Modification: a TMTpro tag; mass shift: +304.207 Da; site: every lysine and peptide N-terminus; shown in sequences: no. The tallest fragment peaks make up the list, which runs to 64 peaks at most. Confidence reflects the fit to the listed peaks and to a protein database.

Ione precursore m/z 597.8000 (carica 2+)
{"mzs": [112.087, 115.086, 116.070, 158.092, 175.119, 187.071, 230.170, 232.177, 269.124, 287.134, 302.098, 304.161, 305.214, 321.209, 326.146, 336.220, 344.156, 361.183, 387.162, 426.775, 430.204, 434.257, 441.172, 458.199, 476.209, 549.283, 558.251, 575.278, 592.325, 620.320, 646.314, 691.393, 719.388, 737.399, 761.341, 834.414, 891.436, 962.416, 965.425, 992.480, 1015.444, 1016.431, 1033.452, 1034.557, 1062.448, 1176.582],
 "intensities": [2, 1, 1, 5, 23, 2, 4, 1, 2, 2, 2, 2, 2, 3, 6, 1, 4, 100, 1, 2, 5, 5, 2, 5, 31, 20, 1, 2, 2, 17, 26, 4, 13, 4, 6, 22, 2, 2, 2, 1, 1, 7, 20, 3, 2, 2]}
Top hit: EDAVDGER
Confidence: very high, 99%
Calculated monoisotopic mass: 1193.5849 Da | Precursor mass error: +0.5 ppm | Bonds covered: 7 of 7 | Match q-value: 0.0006 | Source protein: Complement C3 (C3, P01027) | Species: Mus musculus | Neutral mass: 1193.585 Da | Termini: one end was not made by the enzyme
Fragment ions: immonium R-NH3 112.087; y1-NH3 158.092; y1 175.119; int. DA 187.071; y2-NH3 287.134; int. DGE 302.098; y2 304.161; cleaved tag 305.214; y3-NH3 344.156; y3 361.183; b1 434.257; y4-H2O 458.199; y4 476.209; b2 549.283; y5-NH3 558.251; y5 575.278; a3 592.325; b3 620.320; y6 646.314; a4 691.393; b4 719.388; y7 761.341; b5 834.414; b6 891.436

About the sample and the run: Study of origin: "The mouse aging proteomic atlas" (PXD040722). Species of origin: Mus musculus. The proteins were cleaved with trypsin. MS instrument: Orbitrap Fusion Lumos.